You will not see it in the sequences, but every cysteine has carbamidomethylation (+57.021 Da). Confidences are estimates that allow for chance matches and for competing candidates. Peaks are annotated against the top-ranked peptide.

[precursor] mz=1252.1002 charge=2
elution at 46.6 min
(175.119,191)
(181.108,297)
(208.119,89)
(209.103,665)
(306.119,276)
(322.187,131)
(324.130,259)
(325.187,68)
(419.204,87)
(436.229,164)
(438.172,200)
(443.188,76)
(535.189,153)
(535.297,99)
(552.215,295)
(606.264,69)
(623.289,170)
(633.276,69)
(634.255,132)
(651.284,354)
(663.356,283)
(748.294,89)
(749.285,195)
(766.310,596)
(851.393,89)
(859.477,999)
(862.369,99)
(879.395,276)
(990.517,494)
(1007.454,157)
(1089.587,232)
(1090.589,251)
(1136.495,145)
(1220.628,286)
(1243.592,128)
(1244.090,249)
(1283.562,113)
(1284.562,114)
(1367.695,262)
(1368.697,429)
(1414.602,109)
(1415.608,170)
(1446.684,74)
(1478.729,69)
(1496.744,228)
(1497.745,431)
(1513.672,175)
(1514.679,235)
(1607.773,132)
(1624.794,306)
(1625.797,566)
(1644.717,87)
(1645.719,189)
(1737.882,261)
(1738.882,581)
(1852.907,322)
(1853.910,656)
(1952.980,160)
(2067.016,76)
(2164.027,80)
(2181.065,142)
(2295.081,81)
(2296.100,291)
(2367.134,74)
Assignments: 175.119 y1 +R, 322.187 y2 +F, 436.229 y3 +N, 535.297 y4 +V, 663.356 y6 +GA, 859.477 y8 +PV, 990.517 y9 +M, 1089.587 y10 +V, 1220.628 y11 +M, 1367.695 y12 +F, 1496.744 y13 +E, 1624.794 y14 +Q, 1737.882 y15 +I, 1852.907 y16 +D, 2295.081 y20, 209.103 b2 +HA, 324.130 b3 +D, 438.172 b4 +N, 552.215 b5 +N, 651.284 b6 +V, 766.310 b7 +D, 879.395 b8 +I, 1007.454 b9 +Q, 1136.495 b10 +E, 1283.562 b11 +F, 1414.602 b12 +M, 1513.672 b13 +V, 1644.717 b14 +M, 419.204 y3-NH3, 1478.729 y13-H2O, 1607.773 y14-NH3, 306.119 b3-H2O, 535.189 b5-NH3, 633.276 b6-H2O, 634.255 b6-NH3, 748.294 b7-H2O, 749.285 b7-NH3, 862.369 b8-NH3, 181.108 a2, 623.289 a6, 1243.592 parent-NH3 2+, 325.187 internal PVGA, 443.188 internal DNNV, 1090.589 y10 13C, 1244.090 parent-NH3 2+ 13C, 1284.562 b11 13C, 1368.697 y12 13C, 1415.608 b12 13C, 1514.679 b13 13C, 1625.797 y14 13C, 1853.910 y16 13C
Candidate: HADNNVDIQEFMVMPVGAVNFR
Reliability: 99%
Monoisotopic mass: 2502.1784 Da
Share of listed intensity explained: 84%
Backbone bonds with an ion: 18 of 21
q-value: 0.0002
Order not shown by the fragments: H1-A2, P15-V16, G17-A18

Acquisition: Sample conditions: organism: SEM1b microbial consortium (Ruminiclostridium thermocellum, Coprothermobacter proteolyticus, Methanothermobacter thermautotrophicus and others); material: cells from culture; medium: spruce cellulose medium; time: 13 h. Enzyme used for proteolysis: trypsin. Instrument used: Q Exactive. Fragmentation used: HCD.